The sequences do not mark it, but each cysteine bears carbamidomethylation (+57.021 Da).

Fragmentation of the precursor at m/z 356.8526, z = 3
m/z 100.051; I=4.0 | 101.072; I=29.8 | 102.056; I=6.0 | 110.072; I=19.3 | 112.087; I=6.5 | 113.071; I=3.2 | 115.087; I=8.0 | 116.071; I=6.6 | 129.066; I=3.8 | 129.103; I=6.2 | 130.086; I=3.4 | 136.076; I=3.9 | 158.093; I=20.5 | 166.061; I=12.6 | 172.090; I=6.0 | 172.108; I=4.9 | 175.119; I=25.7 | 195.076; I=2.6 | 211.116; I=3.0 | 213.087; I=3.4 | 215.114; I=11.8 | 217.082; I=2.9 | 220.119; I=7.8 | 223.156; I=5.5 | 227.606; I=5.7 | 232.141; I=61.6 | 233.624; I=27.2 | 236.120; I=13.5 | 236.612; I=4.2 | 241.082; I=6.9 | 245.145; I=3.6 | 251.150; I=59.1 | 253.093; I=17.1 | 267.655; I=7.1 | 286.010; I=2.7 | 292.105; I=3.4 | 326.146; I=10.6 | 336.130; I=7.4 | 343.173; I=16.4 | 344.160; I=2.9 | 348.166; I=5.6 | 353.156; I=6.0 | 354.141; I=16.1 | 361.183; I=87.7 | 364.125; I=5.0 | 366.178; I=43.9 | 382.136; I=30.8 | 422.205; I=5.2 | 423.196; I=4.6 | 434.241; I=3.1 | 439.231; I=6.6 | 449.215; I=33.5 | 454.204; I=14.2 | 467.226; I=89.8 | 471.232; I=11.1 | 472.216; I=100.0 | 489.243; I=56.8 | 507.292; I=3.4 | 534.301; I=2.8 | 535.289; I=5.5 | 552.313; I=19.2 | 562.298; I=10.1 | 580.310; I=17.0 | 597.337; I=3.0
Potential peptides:
* IHDTLQEGR [very strong, 99%]
Modified residues: none; Chemical formula: C44H73N15O16; Calculated mass: 1067.5360 Da; Matched intensity: 78%; From protein: Casein kinase I isoform 2 (CK1.2, B9VVJ6); Protein positions: 300-308; Species: Trypanosoma brucei; Residues whose order the peaks leave open: I1-H2
Fragment ions:
m/z 101.072: immonium Q
m/z 102.056: immonium E
m/z 110.072: immonium H
m/z 112.087: immonium R-NH3
m/z 158.093: y1-NH3
m/z 172.090: y3-H2O++
m/z 175.119: y1
m/z 215.114: y2-NH3
m/z 217.082: int. DT
m/z 223.156: a2
m/z 232.141: y2
m/z 236.120: y4-H2O++
m/z 236.612: y4-NH3++
m/z 251.150: b2
m/z 253.093: int. HD
m/z 336.130: int. HDT-H2O
m/z 343.173: y3-H2O
m/z 344.160: y3-NH3
m/z 348.166: b3-H2O
m/z 354.141: int. HDT
m/z 361.183: y3
m/z 366.178: b3
m/z 439.231: a4
m/z 449.215: b4-H2O
m/z 467.226: b4
m/z 471.232: y4-H2O
m/z 472.216: y4-NH3
m/z 489.243: y4
m/z 552.313: a5
m/z 562.298: b5-H2O
m/z 580.310: b5

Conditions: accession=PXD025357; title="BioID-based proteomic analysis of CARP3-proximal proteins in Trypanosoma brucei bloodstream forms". Sample: Trypanosoma brucei. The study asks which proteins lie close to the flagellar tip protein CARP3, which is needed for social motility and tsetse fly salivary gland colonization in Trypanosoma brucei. Recorded for this sample: material: cells; time: bloodstream form. Digestion: trypsin. Acquisition instrument: Q Exactive. Fragment m/z values are singly charged equivalents where a charge could be assigned, and as recorded otherwise.